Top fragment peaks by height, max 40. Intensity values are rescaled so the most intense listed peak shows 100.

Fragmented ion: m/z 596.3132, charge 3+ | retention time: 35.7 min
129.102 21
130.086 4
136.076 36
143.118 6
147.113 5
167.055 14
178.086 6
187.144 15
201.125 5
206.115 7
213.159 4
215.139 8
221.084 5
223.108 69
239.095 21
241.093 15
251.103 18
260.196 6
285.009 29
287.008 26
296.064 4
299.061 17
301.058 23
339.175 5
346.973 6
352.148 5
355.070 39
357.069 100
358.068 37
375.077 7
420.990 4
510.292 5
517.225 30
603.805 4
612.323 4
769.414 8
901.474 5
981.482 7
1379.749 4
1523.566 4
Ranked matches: {"SYTLVNKEDNISYLK": 0.99}
Formula: C80H127N19O27
Monoisotopic mass: 1785.9149 Da
Intensity explained: 29%
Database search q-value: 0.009
Protein match: Membrane protein (CD630_12840, Q18BE5)
Protein positions: 342-356
Measured neutral mass: 1785.918 Da
Order taken from the database: S1-Y2, L4-V5, N6-K7, E8-I11, S12-Y13
Fragment ions: 147.113 -> y1, 260.196 -> y2, 510.292 -> y4, 981.482 -> y8, 612.323 -> y10(2+), 251.103 -> b2, 352.148 -> b3, 129.102 -> y1-18, 130.086 -> y1-17, 603.805 -> y10-17(2+), 223.108 -> a2, 136.076 -> imm Y

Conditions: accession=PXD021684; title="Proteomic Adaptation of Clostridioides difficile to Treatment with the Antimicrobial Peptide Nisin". Sample organism: Clostridioides difficile 630. The sample: strain: 630Δerm; genotype: wild type; material: cells; medium: brain heart infusion; treatment: none (control, before nisin); time: 0 min; extract: membrane fraction; method: Q Exactive, top10 DDA. Proteolysis: trypsin. Fragmentation = HCD.